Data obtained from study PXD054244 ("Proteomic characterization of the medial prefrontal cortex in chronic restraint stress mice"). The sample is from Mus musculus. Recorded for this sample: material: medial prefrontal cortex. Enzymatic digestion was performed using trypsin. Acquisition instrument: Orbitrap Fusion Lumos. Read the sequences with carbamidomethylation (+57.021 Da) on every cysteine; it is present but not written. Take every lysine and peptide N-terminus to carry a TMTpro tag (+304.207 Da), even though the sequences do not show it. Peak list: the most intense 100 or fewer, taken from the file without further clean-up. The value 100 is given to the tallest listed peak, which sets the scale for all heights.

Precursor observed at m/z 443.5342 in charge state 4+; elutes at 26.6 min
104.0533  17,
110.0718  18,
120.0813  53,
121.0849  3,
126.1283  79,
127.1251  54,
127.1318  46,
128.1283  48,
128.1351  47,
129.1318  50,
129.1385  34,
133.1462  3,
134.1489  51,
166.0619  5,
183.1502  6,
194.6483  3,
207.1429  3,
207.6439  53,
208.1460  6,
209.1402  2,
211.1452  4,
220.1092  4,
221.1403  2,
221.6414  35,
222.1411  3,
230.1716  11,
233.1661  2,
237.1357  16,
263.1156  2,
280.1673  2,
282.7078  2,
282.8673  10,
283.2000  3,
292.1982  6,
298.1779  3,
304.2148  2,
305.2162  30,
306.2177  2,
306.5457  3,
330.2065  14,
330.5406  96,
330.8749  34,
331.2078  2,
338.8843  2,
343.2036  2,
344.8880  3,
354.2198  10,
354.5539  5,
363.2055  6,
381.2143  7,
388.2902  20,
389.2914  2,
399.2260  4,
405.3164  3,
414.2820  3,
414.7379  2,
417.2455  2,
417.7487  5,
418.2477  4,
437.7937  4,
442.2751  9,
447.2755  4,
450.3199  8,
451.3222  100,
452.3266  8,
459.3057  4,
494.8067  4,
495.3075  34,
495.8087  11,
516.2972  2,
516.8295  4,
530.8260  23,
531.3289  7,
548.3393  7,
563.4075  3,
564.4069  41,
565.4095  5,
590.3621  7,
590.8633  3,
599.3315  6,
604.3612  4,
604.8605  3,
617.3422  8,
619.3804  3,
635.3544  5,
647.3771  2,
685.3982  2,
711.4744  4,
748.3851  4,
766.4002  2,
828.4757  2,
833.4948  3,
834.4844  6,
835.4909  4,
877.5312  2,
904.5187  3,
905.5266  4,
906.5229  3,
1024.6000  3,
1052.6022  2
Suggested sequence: HKDAFLK
Reliability: firm, 98%
Modifications: only the fixed ones; Molecular formula: C64[13C]21H138N14[15N]6O19; Calculated mass: 1770.0974 Da; Mass error: +5.8 ppm; Cleavages seen: 6 of 6; From protein: Dihydrolipoyllysine-residue succinyltransferase component of 2-oxoglutarate dehydrogenase complex, mitochondrial (Dlst, Q9D2G2); Organism: Mus musculus; Observed mass: 1770.108 Da; Order taken from the database: none
Interpreted peaks:
* 451.3222 = y1
* 330.5406 = b3^3
* 126.1283 = reporter ion
* 127.1251 = reporter ion
* 120.0813 = Imm-F
* 134.1489 = reporter ion
* 129.1318 = reporter ion
* 128.1283 = reporter ion
* 128.1351 = reporter ion
* 127.1318 = reporter ion
* 564.4069 = y2
* 221.6414 = b1^2
* 330.8749 = b3^3 13C
* 495.3075 = b3^2
* 129.1385 = reporter ion
* 305.2162 = cleaved tag
* 530.8260 = b4^2
* 110.0718 = Imm-H
* 495.8087 = b3^2 13C
* 354.2198 = b4^3
* 452.3266 = y1 13C
* 548.3393 = int KD
* 531.3289 = b4^2 13C
* 292.1982 = b2^3
* 354.5539 = b4^3 13C
* 565.4095 = y2 13C
* 604.3612 = b5^2
* 711.4744 = y3
* 437.7937 = b2^2
* 222.1411 = b1^2 13C
* 414.2820 = a1
* 121.0849 = Imm-F 13C
* 133.1462 = reporter ion
* 604.8605 = b5^2 13C
* 619.3804 = int KDA
* 331.2078 = b3^3 13C2
* 306.2177 = cleaved tag 13C
* 282.7078 = y2^2